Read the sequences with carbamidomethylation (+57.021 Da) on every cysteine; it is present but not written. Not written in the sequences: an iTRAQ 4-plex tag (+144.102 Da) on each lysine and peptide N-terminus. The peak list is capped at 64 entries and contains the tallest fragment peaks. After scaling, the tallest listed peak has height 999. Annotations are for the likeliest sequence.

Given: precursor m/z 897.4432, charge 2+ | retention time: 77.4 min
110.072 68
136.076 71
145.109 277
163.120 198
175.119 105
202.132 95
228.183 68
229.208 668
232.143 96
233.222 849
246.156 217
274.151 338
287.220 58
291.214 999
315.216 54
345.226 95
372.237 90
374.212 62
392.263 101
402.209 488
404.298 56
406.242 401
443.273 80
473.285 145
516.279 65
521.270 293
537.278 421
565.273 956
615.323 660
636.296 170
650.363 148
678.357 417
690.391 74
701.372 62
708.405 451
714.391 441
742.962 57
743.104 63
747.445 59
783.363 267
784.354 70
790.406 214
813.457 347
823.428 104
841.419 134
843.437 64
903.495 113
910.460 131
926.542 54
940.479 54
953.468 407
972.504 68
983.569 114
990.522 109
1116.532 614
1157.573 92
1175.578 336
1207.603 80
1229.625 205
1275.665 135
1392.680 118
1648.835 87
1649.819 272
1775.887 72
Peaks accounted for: y1 +K 291.214 | y2 +D 406.242 | y3 +D 521.270 | y4 +D 636.296 | y5 +F 783.363 | y7 +GI 953.468 | y8 +Y 1116.532 | y9 +I 1229.625 | y10 +Y 1392.680 | b1 +E 274.151 | b2 +Q 402.209 | b3 +Y 565.273 | b4 +I 678.357 | b5 +Y 841.419 | a1 246.156 | a2 374.212 | a3 537.278 | a4 650.363 | imm(Y) 136.076 | whole tag 145.109
Likeliest peptide: EQYIYGIFDDDK
Certainty: near certain
Chemical formula: C77[13C]6H120N16[15N]2O26
Monoisotopic mass: 1792.8763 Da
Precursor error: -2.5 ppm
Intensity explained: 49%
Cleavages seen: 10 of 11
Stretches of unproven order: G6-I7

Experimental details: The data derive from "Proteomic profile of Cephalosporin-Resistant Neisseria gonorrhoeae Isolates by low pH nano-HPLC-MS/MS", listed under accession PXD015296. The sample originates from Neisseria gonorrhoeae. The digestion used trypsin. Measured on Q Exactive.